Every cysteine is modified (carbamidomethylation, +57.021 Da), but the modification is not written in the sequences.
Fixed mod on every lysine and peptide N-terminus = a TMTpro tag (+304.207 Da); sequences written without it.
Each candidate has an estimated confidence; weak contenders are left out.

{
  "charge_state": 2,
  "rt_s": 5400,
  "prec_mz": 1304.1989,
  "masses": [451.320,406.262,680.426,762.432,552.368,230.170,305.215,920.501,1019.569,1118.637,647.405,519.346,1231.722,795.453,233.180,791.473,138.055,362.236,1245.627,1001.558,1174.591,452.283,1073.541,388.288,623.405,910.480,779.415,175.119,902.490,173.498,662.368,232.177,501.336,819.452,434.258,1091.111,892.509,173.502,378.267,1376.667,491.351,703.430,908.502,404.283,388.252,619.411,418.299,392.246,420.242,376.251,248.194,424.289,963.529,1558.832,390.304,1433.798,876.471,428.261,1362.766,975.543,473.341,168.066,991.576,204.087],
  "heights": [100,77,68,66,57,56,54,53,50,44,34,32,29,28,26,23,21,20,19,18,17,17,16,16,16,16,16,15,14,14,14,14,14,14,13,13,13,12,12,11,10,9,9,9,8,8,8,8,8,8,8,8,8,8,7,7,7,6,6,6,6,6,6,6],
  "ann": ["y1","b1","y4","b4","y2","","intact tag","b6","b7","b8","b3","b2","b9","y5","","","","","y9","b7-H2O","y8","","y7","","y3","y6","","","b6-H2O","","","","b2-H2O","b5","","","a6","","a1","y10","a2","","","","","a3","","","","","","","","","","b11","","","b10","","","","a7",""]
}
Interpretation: TIQDGTVVLMATYDDGATK, confident
Mods: only the fixed ones
Share of listed intensity explained: 68%
Protein: Protein FAM3C (Fam3c, Q810F4)
Location: 138-156
Observed mass: 2606.383 Da
Order taken from the database: none

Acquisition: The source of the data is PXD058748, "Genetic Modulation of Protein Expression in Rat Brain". The sample originates from Rattus norvegicus. Sample details: material: whole brain. For digestion, trypsin was used. The mass spectrometer used was Orbitrap Fusion, with HCD as the fragmentation method.